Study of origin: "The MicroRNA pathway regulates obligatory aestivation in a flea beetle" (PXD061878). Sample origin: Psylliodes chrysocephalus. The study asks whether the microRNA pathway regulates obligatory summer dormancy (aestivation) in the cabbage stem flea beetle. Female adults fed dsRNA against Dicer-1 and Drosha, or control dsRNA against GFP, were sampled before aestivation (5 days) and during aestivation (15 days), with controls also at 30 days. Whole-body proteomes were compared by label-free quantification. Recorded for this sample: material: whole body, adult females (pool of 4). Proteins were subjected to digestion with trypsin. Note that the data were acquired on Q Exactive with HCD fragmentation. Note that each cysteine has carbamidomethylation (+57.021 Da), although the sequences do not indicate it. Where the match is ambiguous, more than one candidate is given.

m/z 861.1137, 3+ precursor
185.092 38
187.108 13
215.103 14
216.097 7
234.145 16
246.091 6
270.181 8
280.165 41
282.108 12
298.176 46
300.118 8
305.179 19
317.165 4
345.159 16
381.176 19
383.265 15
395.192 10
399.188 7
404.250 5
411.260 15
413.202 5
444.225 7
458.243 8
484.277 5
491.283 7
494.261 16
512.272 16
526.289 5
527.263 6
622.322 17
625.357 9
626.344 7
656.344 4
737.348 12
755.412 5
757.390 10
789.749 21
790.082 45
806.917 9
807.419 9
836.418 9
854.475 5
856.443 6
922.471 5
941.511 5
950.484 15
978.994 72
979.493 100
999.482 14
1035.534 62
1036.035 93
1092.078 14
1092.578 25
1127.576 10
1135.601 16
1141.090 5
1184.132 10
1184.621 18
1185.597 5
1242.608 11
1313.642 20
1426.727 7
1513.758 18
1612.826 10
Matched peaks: 185.092 -> internal PS; 187.108 -> a2; 215.103 -> b2; 234.145 -> y2; 246.091 -> internal GGM; 280.165 -> internal PSI-H2O; 282.108 -> internal DPS-H2O; 298.176 -> internal PSI; 300.118 -> internal DPS; 305.179 -> y3; 345.159 -> internal GGMV; 381.176 -> b4-H2O; 399.188 -> b4; 404.250 -> y4; 411.260 -> internal PSII; 413.202 -> internal DPSI; 484.277 -> a5; 491.283 -> y5; 494.261 -> b5-H2O; 512.272 -> b5; 622.322 -> y6; 625.357 -> b6; 737.348 -> y7; 757.390 -> y14^2; 789.749 -> y23^3; 790.082 -> y23^3+i; 806.917 -> y15^2; 807.419 -> y15^2+i; 836.418 -> y8; 856.443 -> y16^2; 950.484 -> y18^2; 978.994 -> y19^2; 979.493 -> y19^2+i; 999.482 -> y9; 1035.534 -> y20^2; 1036.035 -> y20^2+i; 1092.078 -> y21^2; 1092.578 -> y21^2+i; 1127.576 -> y10; 1135.601 -> y22^2; 1242.608 -> y11; 1313.642 -> y12; 1426.727 -> y13; 1513.758 -> y14; 1612.826 -> y15
Leading candidate: VDPSIIGGMVVSIADKYVDMSVASK
Posterior probability: 99%
Mods: none | Formula: C113H189N27O37S2 | Monoisotopic mass: 2580.3179 Da | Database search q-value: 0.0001 | Protein match: Oligomycin sensitivity conferral protein (PSYICH_LOCUS4849, A0A9P0CPJ2) | Residues: 173-197 | Organism: Psylliodes chrysocephalus | Measured neutral mass: 2580.319 Da | Order taken from the database: V1-D2, G8-M9, S24-K25